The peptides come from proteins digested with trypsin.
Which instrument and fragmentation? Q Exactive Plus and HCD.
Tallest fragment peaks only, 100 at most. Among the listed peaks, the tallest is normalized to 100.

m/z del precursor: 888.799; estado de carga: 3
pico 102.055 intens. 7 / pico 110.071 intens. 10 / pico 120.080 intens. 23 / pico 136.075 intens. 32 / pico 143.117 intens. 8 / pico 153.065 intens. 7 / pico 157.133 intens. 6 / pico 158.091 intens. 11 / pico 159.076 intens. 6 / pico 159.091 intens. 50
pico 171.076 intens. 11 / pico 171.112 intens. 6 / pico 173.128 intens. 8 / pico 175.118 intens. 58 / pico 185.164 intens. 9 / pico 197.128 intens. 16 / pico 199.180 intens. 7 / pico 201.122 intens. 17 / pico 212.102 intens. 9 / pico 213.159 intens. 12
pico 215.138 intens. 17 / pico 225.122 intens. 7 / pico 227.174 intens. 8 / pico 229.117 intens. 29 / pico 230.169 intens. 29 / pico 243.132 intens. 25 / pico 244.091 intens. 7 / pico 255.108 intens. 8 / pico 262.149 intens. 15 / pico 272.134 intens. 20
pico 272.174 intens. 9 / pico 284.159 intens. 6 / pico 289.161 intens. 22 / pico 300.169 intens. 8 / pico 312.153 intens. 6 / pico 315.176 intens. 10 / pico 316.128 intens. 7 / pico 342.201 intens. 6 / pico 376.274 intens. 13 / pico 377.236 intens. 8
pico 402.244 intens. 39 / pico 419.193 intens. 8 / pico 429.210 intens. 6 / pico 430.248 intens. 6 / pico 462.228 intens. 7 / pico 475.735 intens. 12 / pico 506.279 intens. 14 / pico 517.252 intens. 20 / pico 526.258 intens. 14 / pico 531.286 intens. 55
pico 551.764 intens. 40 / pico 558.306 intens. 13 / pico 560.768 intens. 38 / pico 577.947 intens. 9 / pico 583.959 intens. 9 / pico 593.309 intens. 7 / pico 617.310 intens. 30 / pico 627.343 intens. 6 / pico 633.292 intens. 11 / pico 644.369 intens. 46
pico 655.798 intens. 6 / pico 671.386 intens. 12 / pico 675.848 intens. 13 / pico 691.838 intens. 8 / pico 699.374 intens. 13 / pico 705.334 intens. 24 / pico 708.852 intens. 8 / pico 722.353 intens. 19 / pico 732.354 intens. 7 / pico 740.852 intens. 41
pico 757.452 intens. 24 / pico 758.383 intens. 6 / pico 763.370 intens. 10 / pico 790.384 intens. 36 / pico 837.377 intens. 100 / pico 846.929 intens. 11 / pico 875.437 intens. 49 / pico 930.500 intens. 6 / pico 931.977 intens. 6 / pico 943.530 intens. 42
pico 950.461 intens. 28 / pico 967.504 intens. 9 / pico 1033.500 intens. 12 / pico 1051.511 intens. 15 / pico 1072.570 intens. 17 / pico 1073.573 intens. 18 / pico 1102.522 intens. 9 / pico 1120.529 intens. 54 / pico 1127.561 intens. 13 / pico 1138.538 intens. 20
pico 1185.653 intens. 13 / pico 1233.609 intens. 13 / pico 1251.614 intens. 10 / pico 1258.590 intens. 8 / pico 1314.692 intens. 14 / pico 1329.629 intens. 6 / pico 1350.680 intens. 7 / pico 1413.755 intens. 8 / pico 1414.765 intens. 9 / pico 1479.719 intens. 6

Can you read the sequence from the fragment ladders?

Precursor: m/z 888.799; charge: 3+; neutral mass: 2663.375 Da.

The y ladder begins at 19.018 (water plus a proton) and is read from the C-terminus:
y1 175.118: +156.100 = R
y2 289.161: +114.043 = N
y3 402.244: +113.083 = L/I
y4 531.286: +129.042 = E
y5 644.369: +113.083 = L/I
y6 757.452: +113.083 = L/I
y7 943.530: +186.078 = W
y8 1072.570: +129.040 = E
y9 1185.653: +113.083 = L/I
y10 1314.692: +129.039 = E
y11 1413.755: +99.063 = V
Spacing between the final y ion and MH+: 1250.63 = residues not identified by this step

b ions in order from the N-terminus, measured from a proton (1.007):
b1 377.236: +376.229 = F with the terminal +229.16
b2 506.279: +129.043 = E
b3 593.309: +87.030 = S
b4 722.353: +129.044 = E
b5 837.377: +115.024 = D
b6 950.461: +113.084 = L/I
b7 1051.511: +101.050 = T
b8 1138.538: +87.027 = S
b9 1251.614: +113.076 = L/I
b10 1350.680: +99.066 = V
b11 1479.719: +129.039 = E

[TMT6plex]-FESEDLTSIVELEWLLEINR is the matched peptide, and its calculated mass is 2663.390 Da. These steps cannot tell L from I.

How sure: 99%
Peak identities:
- 102.055: immonium E
- 120.080: immonium F
- 158.091: y1-NH3
- 159.091: immonium W
- 173.128: internal SI-CO
- 175.118: y1
- 185.164: internal IV-CO
- 197.128: internal LT-H2O
- 199.180: internal LL-CO
- 201.122: internal SI
- 213.159: internal IV
- 215.138: internal LT
- 225.122: internal EL-H2O
- 227.174: internal LL
- 229.117: internal DL
- 230.169: whole tag
- 243.132: internal EL
- 272.134: y2-NH3
- 272.174: internal WL-CO
- 289.161: y2
- 300.169: internal WL
- 316.128: internal EW
- 342.201: internal IVE
- 377.236: b1
- 402.244: y3
- 429.210: internal LEW
- 506.279: b2
- 531.286: y4
- 593.309: b3
- 627.343: y5-NH3
- 644.369: y5
- 722.353: b4
- 757.452: y6
- 837.377: b5
- 943.530: y7
- 950.461: b6
- 1033.500: b7-H2O
- 1051.511: b7
- 1072.570: y8
- 1073.573: y8 13C
- 1120.529: b8-H2O
- 1138.538: b8
- 1185.653: y9
- 1233.609: b9-H2O
- 1251.614: b9
- 1314.692: y10
- 1350.680: b10
- 1413.755: y11
- 1414.765: y11 13C
- 1479.719: b11